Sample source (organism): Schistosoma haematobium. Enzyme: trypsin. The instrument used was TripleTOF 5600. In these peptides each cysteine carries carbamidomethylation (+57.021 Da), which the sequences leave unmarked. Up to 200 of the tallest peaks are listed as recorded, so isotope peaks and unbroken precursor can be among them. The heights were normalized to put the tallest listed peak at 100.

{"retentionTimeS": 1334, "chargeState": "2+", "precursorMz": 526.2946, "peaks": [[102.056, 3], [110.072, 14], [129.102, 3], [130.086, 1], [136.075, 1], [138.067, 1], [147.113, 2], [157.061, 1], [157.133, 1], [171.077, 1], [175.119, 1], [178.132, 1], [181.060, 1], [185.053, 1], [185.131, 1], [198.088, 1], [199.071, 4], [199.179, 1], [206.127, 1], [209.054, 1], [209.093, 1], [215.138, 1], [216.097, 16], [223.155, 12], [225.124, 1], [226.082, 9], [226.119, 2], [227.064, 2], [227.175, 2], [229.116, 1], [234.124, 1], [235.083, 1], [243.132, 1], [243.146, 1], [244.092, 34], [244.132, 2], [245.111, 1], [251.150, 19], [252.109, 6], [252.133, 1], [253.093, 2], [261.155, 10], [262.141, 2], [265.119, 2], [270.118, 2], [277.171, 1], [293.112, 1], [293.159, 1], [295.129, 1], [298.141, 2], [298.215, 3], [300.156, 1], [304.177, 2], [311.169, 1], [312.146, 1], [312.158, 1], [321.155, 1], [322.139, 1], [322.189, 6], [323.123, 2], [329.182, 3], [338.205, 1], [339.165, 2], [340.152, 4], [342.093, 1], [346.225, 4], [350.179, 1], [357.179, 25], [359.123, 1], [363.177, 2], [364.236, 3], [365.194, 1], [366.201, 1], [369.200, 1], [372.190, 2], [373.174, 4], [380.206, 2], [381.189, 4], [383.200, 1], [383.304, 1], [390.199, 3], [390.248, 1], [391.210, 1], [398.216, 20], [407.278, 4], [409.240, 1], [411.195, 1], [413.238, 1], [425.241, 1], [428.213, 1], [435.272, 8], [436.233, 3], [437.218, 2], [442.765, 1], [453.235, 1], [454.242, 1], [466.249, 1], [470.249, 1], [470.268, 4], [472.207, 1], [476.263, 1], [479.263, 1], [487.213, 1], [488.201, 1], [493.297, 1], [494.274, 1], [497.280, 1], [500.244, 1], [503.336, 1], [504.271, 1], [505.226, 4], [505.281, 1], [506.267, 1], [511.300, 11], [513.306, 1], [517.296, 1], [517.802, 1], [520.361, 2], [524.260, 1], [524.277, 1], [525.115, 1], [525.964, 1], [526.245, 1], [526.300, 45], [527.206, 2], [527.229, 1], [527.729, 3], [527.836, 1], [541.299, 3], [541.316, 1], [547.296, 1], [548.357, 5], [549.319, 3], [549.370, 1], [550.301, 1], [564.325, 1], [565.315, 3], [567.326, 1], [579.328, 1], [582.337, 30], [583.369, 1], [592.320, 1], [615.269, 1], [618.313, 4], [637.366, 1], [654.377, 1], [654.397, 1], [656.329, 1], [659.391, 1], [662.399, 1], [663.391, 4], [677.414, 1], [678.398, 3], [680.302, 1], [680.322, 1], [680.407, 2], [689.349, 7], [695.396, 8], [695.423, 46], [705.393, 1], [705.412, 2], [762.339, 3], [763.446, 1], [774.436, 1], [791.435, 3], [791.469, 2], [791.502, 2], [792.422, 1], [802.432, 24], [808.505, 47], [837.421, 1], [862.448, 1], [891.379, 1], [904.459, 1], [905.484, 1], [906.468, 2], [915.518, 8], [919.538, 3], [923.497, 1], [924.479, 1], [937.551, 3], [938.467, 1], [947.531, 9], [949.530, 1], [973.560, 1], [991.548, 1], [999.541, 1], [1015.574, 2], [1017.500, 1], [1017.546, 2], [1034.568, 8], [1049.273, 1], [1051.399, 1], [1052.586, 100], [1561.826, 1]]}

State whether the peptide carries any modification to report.
None to report.

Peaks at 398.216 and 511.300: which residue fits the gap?
The separation is 113.084, consistent with leucine or isoleucine (L/I) at residue mass 113.084.

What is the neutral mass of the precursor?
The m/z less the proton mass (1.00728), all multiplied by 2, is 1050.575 Da.

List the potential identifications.
NELLALHNK
Certainty: near certain, 99%

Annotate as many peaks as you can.
147.113 y_1, 261.155 y_2, 398.216 y_3, 511.300 y_4, 582.337 y_5, 695.423 y_6, 808.505 y_7, 937.551 y_8, 244.092 b_2, 357.179 b_3, 470.268 b_4, 541.299 b_5, 654.377 b_6, 791.435 b_7, 905.484 b_8, 129.102 y_1-H2O, 130.086 y_1-NH3, 243.146 y_2-H2O, 244.132 y_2-NH3, 380.206 y_3-H2O, 381.189 y_3-NH3, 494.274 y_4-NH3, 565.315 y_5-NH3, 678.398 y_6-NH3, 791.469 y_7-NH3, 919.538 y_8-H2O, 226.082 b_2-H2O, 227.064 b_2-NH3, 339.165 b_3-H2O, 340.152 b_3-NH3, 453.235 b_4-NH3, 524.277 b_5-NH3, 637.366 b_6-NH3, 216.097 a_2, 329.182 a_3, 513.306 a_5, 763.446 a_7, 517.296 p-H2O^2+, 526.300 p^2+, 157.133 internal LA-CO, 185.131 internal LA, 199.179 internal LL-CO, 223.155 internal LH-CO, 227.175 internal LL, 251.150 internal LH, 252.109 internal HN, 298.215 internal LLA, 322.189 internal ALH, 365.194 internal LHN, 435.272 internal LALH, 436.233 internal ALHN, 102.056 imm E, 110.072 imm H